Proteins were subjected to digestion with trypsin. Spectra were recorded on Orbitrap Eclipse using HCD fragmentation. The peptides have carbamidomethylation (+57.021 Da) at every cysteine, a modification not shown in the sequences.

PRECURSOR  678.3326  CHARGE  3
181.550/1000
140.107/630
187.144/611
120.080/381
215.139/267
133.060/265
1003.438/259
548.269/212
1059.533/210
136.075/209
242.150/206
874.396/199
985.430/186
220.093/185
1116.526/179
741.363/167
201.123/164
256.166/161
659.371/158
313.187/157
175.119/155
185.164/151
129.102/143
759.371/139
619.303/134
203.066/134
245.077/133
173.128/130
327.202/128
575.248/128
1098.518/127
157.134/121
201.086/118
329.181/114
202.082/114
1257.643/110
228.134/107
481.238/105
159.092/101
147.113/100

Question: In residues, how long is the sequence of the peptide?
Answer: 19 residues.

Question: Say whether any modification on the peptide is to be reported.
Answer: Yes. On the peptide: propionylation on K15.

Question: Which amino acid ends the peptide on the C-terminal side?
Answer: Asparagine (N)

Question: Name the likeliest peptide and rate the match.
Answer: TIAECLADELINAAK(+56.03)GSSN
Match probability: 0.90

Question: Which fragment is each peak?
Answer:
133.060 y1
187.144 a2
202.082 y2-H2O
203.066 y2-NH3
215.139 b2
220.093 y2
313.187 internal-AK(+56.03)G
327.202 internal-AAK(+56.03)
329.181 internal-K(+56.03)GS
548.269 y5
575.248 b5
619.303 y6
741.363 b7-H2O
759.371 b7
874.396 b8
985.430 b9-H2O
1003.438 b9
1098.518 b10-H2O
1116.526 b10

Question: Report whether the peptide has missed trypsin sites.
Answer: Zero missed sites.

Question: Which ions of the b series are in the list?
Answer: b2, b5, b7, b8, b9 and b10.

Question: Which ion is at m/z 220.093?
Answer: The signal at m/z 220.093 corresponds to y2, namely the last 2 residues (SN), charge 1+.

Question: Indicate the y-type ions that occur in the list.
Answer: y1, y2, y5 and y6.